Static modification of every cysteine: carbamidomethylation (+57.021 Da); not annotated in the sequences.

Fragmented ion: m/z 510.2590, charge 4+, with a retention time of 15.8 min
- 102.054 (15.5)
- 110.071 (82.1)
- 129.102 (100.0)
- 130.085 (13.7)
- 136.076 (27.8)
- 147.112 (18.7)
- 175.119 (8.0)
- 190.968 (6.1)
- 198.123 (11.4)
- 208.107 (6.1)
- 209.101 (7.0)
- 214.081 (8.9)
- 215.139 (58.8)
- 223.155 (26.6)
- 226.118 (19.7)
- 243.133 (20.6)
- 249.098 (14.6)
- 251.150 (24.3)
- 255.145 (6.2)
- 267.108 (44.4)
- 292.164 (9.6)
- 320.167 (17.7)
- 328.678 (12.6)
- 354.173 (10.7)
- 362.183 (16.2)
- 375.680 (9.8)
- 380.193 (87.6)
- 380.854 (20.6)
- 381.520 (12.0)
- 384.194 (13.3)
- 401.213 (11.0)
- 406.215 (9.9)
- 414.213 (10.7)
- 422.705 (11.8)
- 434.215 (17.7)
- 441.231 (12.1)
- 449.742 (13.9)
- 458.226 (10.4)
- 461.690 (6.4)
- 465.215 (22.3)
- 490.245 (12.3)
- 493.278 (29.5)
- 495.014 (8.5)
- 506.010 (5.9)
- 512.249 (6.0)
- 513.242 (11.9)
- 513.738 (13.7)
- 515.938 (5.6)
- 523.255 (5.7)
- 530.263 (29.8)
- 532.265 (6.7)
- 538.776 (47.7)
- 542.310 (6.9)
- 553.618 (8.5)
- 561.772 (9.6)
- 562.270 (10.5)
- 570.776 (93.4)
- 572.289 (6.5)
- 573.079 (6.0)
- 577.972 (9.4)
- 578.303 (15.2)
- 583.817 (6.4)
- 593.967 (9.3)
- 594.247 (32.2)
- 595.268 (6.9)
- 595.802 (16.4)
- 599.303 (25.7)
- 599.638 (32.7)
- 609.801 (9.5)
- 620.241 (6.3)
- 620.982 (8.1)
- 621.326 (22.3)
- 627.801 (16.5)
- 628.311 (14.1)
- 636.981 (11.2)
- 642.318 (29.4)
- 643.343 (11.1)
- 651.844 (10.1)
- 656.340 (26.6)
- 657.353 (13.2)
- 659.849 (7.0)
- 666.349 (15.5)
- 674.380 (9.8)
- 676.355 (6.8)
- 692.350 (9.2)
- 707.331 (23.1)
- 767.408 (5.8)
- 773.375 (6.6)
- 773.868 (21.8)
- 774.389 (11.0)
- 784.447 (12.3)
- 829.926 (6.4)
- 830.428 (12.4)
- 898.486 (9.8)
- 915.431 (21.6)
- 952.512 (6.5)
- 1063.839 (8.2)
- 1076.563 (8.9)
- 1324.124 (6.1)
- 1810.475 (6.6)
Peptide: IEHLYKNPQAHIEGNM(ox)K [99%]
Elemental formula: C89H140N26O27S
Backbone bonds with an ion: 13 of 16
From protein: GDP-mannose 4,6 dehydratase (GMDS, O60547)
Species: Homo sapiens
Observed mass: 2037.007 Da
Stretches of unproven order: P8-Q9, G14-M16
Fragment ions: immonium E 102.054; immonium H 110.071; y1-18 129.102; y1-17 130.085; immonium Y 136.076; y1 147.112; int. PQ-28 198.123; a2 215.139; int. HL-28 223.155; int. PQ 226.118; b2 243.133; int. EH-18 249.098; int. HL 251.150; int. EH 267.108; int. YK 292.164; b5^2 328.678; y6^2 354.173; b3-18 362.183; b3 380.193; y10^3 380.854; y4-64 401.213; int. HLY 414.213; y7^2 422.705; int. PQAH 434.215; b7-17^2 441.231; b7^2 449.742; y8^2 458.226; y4 465.215; b4 493.278; precursor-17^4 506.010; y9-18^2 513.242; y9-17^2 513.738; y10-64^2 538.776; int. HLYK 542.310; y14^3 553.618; y10-18^2 561.772; y10-17^2 562.270; y10^2 570.776; y5 594.247; y11-64^2 595.802; y15^3 599.303; y15^3 isotope 599.638; y11^2 627.801; y16^3 642.318; y6-64 643.343; b5 656.340; b11-18^2 657.353; b11^2 666.349; y6 707.331; b6-17 767.408; y13^2 773.375; b6 784.447; y14^2 829.926; y14^2 isotope 830.428; b7 898.486; y8 915.431

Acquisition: organism=Homo sapiens. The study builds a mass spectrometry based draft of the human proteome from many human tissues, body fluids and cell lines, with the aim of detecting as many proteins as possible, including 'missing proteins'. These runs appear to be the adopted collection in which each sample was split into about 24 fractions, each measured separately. Proteolysis: trypsin. The fragmentation method was HCD.